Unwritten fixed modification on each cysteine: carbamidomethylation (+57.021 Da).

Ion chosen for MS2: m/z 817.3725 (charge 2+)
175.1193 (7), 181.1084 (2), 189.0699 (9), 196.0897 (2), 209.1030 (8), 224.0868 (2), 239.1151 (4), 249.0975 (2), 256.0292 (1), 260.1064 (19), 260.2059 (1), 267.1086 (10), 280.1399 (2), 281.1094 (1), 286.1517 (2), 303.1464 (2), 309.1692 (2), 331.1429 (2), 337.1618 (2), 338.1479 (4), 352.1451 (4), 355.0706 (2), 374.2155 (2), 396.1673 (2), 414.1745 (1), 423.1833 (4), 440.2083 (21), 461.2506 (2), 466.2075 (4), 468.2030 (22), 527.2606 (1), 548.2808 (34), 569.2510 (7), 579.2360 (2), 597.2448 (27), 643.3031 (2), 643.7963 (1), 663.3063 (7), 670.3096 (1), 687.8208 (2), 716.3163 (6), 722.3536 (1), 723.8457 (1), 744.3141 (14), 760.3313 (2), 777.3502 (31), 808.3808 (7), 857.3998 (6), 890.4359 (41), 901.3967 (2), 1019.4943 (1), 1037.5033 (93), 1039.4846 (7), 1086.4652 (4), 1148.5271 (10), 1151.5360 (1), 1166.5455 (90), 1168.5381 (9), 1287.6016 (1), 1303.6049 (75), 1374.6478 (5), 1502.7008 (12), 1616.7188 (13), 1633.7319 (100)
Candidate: MGAAHEFLNDSSAQR (prob. 0.99)
Mods: none
Chemical formula: C67H104N22O24S
Precursor error: -0.6 ppm
Matched intensity: 91%
Cleavages seen: 13 of 14
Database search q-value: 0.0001
Protein match: Vinculin (LOC113497872, A0A7E5VYM8)
Protein positions: 276-290
Taxon: Trichoplusia ni
Observed mass: 1632.730 Da
Ions assigned: y1 (175.1193); y3 (374.2155); y4 (461.2506); y5 (548.2808); y6 (663.3063); y7 (777.3502); y8 (890.4359); y9 (1037.5033); y10 (1166.5455); y11 (1303.6049); y12 (1374.6478); y12(2+) (687.8208); y14 (1502.7008); b2 (189.0699); b3 (260.1064); b4 (331.1429); b5 (468.2030); b6 (597.2448); b7 (744.3141); b8 (857.3998); b10 (1086.4652); y2-NH3 (286.1517); y9-H2O (1019.4943); y10-H2O (1148.5271); y11-H2O(2+) (643.3031); y11-NH3(2+) (643.7963); b6-H2O (579.2360); a4 (303.1464); a5 (440.2083); a6 (569.2510); a7 (716.3163); precursor (1633.7319); int. AH-CO (181.1084); int. AH (209.1030); int. HE-CO (239.1151); int. HE-H2O (249.0975); int. HE (267.1086); int. AAH (280.1399); int. GAAH (337.1618); int. AHE (338.1479); int. HEF-H2O (396.1673); int. HEF (414.1745); int. HEFL (527.2606)

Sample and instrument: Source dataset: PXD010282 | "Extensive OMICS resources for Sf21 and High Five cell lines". Organisms in this study: Spodoptera frugiperda and Trichoplusia ni. Sample details: strain: High Five; material: cells; extract: tryptic peptides, high pH reversed-phase prefractionated; method: MaxQuant Andromeda peak list, HCD FTMS. Peptides were produced with trypsin as the protease. Processing: isotope clusters collapsed and converted to charge 1; other peaks left as measured.